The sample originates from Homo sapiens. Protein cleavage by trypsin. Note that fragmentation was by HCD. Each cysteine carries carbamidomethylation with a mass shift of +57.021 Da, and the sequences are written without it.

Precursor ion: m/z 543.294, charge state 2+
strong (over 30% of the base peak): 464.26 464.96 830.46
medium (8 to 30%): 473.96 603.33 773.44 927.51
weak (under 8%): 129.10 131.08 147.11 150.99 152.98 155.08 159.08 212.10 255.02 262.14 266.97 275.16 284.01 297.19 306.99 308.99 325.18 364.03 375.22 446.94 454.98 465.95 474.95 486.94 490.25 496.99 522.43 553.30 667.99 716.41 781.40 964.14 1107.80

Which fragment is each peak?
129.10 y1-H2O | 131.08 a2 | 147.11 y1 | 155.08 PG internal | 159.08 b2 | 212.10 PGG internal | 262.14 y2 | 325.18 PGGI internal | 375.22 y3 | 464.26 y9(2+) | 490.25 y4 | 553.30 PGGILD internal | 603.33 y5 | 716.41 y6 | 773.44 y7 | 830.46 y8 | 927.51 y9

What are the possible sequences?
  SAPGGILDLN[Deamidated]K	near certain